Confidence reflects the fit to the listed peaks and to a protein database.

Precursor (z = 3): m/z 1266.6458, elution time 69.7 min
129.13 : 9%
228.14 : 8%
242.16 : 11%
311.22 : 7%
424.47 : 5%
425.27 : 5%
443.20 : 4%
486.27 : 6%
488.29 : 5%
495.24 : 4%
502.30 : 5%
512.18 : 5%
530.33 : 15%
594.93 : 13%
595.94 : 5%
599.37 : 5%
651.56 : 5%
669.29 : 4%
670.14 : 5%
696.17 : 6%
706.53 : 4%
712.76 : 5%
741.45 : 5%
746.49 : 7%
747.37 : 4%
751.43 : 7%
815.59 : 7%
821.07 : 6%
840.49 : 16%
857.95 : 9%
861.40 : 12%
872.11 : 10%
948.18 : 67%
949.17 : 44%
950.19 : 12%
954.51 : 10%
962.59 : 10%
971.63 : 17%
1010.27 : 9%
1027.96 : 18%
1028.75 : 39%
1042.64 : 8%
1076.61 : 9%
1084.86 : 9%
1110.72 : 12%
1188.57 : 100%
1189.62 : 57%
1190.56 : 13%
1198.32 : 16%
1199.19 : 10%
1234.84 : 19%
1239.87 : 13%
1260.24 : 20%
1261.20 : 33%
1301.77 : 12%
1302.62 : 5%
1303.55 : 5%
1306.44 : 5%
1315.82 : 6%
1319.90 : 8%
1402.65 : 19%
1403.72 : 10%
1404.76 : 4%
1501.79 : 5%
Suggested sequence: KINSSPNVNTTASGVEDLNIIQVTIPDDDNERLSK via the M+1 peak (fairly confident, 85%)
Modified residues: none
Theoretical neutral mass: 3795.9127 Da
Matched intensity: 62%
Backbone bonds with an ion: 16 of 34
Order not fixed by the main ion series: K1-I2, N3-S4, P6-N7, T10-D17, L18-N19, P26-D28, N30-K35
Annotated peaks: y1-H2O (129.13) | b2 (242.16) | b4 (443.20) | y4-NH3 (486.27) | a5 (502.30) | b5 (530.33) | y10 2+ (594.93) | a6 (599.37) | b7 (741.45) | y6 (746.49) | y13 2+ (751.43) | y14 2+ (815.59) | b8 (840.49) | b17 2+ (857.95) | y7 (861.40) | y15 2+ (872.11) | y26 3+ (948.18) | b9 (954.51) | b19-H2O 2+ (962.59) | b19 2+ (971.63) | b20 2+ (1027.96) | b21 2+ (1084.86) | y10 (1188.57) | y10 iso1 (1189.62) | b23 2+ (1198.32) | b24-H2O 2+ (1239.87) | prec-H2O 3+ (1260.24) | y11 (1301.77) | y11 iso1 (1302.62) | y12 (1402.65) | y12 iso1 (1403.72) | y13 (1501.79)

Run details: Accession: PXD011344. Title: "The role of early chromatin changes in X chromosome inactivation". The material is from Mus musculus. Sample details: strain: TX1072 female embryonic stem cell line or derived clone; material: embryonic stem cell nuclear extract; extract: anti-FLAG immunoprecipitation, on-bead digest. Proteins were digested with trypsin. The fragmentation method was HCD, and the measurements were made on Orbitrap Fusion. Fragment tolerance: 0.5 m/z.